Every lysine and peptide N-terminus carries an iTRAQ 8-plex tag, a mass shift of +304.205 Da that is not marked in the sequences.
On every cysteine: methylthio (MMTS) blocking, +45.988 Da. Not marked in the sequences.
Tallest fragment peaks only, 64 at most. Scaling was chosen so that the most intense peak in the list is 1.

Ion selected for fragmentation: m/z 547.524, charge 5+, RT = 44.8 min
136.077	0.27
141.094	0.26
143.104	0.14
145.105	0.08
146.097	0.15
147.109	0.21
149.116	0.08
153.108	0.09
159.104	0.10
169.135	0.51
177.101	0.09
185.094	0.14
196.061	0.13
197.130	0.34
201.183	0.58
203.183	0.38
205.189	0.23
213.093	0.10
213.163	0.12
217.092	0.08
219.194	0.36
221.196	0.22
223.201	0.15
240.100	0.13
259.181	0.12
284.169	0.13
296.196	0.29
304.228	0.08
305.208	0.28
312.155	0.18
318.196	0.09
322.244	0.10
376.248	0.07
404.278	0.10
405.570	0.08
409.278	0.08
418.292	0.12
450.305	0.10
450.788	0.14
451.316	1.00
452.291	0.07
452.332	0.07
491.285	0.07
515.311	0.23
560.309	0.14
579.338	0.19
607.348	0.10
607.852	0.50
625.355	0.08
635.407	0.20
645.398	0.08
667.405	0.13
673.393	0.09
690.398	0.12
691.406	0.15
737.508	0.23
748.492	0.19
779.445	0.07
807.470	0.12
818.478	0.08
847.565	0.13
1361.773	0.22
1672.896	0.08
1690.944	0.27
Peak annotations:
451.316,y1
635.407,y3
748.492,y4
847.565,y5
737.508,b1
450.788,b2++
515.311,b3++
579.338,b4++
607.852,b5++
1361.773,b6
1690.944,b9
779.445,b8-H2O++
1672.896,b9-H2O
296.196,int. PVV
312.155,int. DPV
409.278,int. PVVL
136.077,immonium Y
Possible peptides:
- KYEQGFITDPVVLSPK (99%)
Modified residues: only the fixed ones | Calculated mass: 2732.5881 Da | Intensity explained: 37% | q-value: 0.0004 | Protein match: Inosine-5'-monophosphate dehydrogenase 2 (IMPDH2, P12268) | Taxon: Homo sapiens | Observed mass: 2732.584 Da | Stretches of unproven order: I7-D9, P10-V11, S14-P15

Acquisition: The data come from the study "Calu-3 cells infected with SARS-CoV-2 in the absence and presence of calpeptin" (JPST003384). The sample material stems from Homo sapiens. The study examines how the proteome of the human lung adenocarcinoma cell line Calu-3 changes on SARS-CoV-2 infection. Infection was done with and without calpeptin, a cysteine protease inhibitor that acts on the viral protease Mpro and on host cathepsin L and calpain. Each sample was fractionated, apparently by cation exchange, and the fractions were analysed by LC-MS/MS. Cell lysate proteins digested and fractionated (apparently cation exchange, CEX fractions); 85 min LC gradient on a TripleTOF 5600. Recorded for this sample: strain: Calu-3; material: cells. Enzymatic digestion was performed using trypsin. Source instrument: TripleTOF 5600.